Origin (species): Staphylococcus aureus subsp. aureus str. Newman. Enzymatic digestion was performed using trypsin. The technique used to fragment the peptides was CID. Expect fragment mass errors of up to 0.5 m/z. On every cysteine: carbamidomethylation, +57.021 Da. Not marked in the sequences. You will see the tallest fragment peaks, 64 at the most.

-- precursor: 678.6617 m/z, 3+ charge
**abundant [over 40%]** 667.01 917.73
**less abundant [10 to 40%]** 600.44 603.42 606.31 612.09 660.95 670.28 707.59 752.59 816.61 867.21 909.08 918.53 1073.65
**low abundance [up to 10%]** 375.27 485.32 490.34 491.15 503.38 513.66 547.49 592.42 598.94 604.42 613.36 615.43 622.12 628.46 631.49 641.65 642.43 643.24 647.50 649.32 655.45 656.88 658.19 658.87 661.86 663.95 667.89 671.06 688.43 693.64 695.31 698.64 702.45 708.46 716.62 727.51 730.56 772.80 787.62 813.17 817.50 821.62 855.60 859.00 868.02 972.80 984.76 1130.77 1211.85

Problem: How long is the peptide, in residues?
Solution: 18 amino acid residues.

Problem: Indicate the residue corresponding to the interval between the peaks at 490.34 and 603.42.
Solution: The gap is 113.08, which matches leucine or isoleucine (L/I), residue mass 113.08.

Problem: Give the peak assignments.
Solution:
y3 375.27
y4 490.34
y5 603.42
y5 13C 604.42
y16³⁺ 612.09
b12²⁺ 667.01
y6 702.45
b13-H2O²⁺ 707.59
y13²⁺ 752.59
y14²⁺ or y7 816.61
y15²⁺ 867.21
y16²⁺ 917.73

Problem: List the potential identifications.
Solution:
1. AETTQDQTTNKNVLDNNK	secure, 99%

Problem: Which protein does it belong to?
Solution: Bifunctional autolysin (atl, A0A0H3K7X7), residues 30 to 47.

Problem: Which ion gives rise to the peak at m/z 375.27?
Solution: You are looking at y3 at m/z 375.27, which corresponds to the last 3 residues (NNK), charge 1+.

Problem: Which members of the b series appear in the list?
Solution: b12.